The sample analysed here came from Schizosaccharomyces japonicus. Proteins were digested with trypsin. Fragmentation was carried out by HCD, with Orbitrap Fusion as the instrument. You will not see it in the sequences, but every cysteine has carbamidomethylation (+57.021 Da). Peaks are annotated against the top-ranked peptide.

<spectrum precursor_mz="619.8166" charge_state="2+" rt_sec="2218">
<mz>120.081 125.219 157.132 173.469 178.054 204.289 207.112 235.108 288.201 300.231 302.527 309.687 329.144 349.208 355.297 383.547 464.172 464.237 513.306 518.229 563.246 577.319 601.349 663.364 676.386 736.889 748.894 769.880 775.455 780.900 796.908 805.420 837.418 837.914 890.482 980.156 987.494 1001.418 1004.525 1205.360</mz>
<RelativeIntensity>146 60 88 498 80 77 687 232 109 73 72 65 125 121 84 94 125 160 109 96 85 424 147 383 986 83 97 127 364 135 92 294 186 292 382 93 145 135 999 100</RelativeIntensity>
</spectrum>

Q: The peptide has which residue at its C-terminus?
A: K, lysine.

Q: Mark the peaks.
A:
120.081	imm. F
207.112	a2
235.108	b2
329.144	internal NDV
349.208	y3
464.237	y4
563.246	b5
577.319	y5
676.386	y6
775.455	y7
890.482	y8
987.494	y9-NH3
1004.525	y9

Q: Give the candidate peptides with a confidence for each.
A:
1. SFNDVVLDTTK	secure

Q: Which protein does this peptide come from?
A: Protein disulfide-isomerase (pdi1, B6JV82), residues 363 to 373.